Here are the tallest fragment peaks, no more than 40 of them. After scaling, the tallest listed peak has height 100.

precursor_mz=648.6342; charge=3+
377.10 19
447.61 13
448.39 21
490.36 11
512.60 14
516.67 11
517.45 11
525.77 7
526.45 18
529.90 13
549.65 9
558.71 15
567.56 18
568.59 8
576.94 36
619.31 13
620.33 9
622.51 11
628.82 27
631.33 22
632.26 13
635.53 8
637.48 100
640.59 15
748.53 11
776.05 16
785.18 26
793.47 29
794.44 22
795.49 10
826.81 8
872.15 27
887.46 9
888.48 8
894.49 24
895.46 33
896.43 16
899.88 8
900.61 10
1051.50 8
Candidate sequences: {"TTKTPEDGGYTC(pam)EITEK": "40%"}
What each peak is:
793.47 y6
894.49 y7
377.10 y3
619.31 y5
490.36 y4
887.46 b9
899.88 b16^2
525.77 b10^2

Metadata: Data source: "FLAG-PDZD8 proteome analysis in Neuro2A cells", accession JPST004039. organism=Mus musculus. The study identifies proteins that associate with PDZD8 in mouse Neuro2A cells. FLAG-PDZD8 complexes were immunopurified from cells stably expressing FLAG-PDZD8 or a control vector, separated by SDS-PAGE and analysed by shotgun proteomics, with proteins found in the control subtracted. Digest: trypsin. MS/MS acquired on LTQ Orbitrap. Fragment tolerance: 0.5 m/z.